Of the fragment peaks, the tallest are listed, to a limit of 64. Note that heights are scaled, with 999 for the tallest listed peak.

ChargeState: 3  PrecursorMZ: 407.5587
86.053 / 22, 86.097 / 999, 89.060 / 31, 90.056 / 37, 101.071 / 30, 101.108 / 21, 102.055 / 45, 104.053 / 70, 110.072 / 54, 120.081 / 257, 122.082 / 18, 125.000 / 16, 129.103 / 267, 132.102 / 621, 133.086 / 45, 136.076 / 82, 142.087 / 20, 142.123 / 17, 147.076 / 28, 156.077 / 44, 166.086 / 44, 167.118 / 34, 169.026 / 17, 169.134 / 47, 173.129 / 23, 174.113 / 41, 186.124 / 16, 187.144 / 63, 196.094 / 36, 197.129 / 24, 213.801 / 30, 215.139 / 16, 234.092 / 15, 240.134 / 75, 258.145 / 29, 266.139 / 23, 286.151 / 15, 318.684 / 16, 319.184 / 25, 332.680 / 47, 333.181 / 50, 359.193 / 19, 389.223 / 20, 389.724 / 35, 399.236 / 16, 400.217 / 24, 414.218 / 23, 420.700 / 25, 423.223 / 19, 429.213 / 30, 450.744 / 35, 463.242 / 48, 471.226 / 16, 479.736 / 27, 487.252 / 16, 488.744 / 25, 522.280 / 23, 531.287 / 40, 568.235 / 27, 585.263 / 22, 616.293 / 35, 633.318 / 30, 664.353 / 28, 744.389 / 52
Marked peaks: 132.102 is y1; 258.145 is b2; 359.193 is b3; 487.252 is b4; 616.293 is b5; 744.389 is b6; 488.744 is b8 2+; 423.223 is y7-NH3 2+; 240.134 is b2-H2O; 429.213 is b7-H2O 2+; 479.736 is b8-H2O 2+; 101.108 is a1; 187.144 is TI-CO internal; 197.129 is TI-H2O internal; 215.139 is TI internal; 86.097 is Imm-L/I; 101.071 is Imm-Q; 102.055 is Imm-E; 104.053 is Imm-M
Sequence: KETQEKMTIL [very strong, 99%]
Modifications: none; Intensity explained: 55%; Protein: V-type proton ATPase subunit G 1 (ATP6V1G1, O75348); Position in protein: 75-84; Organism: Homo sapiens; Precursor neutral mass: 1219.654 Da; Order taken from the database: K1-E2, M7-T8

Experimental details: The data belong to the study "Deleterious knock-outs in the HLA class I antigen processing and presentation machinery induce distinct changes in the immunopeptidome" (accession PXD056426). The sample is from Homo sapiens. Sample details: strain: HAP1; material: cultured cells; extract: HLA class I immunopeptides (W6/32 immunoprecipitation). No enzymatic digestion preceded the measurement of these peptides. Spectra from Q Exactive HF, fragmentation method HCD.